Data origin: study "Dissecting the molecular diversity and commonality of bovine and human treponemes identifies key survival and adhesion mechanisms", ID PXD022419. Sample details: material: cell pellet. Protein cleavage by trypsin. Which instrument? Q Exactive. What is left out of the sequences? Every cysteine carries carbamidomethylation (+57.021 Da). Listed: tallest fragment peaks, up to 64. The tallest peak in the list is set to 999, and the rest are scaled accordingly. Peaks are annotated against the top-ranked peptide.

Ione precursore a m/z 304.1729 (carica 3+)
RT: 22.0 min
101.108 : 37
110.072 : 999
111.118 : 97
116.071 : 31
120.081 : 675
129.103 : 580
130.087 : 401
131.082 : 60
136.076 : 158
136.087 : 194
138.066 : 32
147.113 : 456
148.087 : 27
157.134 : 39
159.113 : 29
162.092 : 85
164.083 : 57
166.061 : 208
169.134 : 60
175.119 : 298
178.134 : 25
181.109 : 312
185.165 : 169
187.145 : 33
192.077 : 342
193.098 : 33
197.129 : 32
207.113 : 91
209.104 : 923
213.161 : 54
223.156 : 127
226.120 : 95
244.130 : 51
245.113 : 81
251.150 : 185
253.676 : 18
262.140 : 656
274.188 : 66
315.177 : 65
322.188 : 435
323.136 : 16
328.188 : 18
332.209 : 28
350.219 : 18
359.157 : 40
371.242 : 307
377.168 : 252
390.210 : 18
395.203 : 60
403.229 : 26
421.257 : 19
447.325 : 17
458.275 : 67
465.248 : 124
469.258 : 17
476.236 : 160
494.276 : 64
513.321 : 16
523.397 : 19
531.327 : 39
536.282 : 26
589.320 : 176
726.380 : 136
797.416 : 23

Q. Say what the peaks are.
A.
  101.108 imm. K
  110.072 imm. H
  129.103 y1-18
  130.087 y1-17
  147.113 y1
  157.134 a2
  244.130 y2-18
  245.113 y2-17
  262.140 y2
  322.188 b3
  328.188 internal LVD
  350.219 internal HLV
  359.157 y3-18
  377.168 y3
  390.210 y7-18^2+
  421.257 internal AHLV
  465.248 internal HLVD
  476.236 y4
  589.320 y5
  726.380 y6
  797.416 y7

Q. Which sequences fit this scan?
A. LAHLVDDK
Conf.: 99%

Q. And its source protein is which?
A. DNA-directed RNA polymerase subunit beta (rpoB, A0A0B7GX19, Treponema phagedenis), residues 1045 to 1052 (shared; other genes: 2).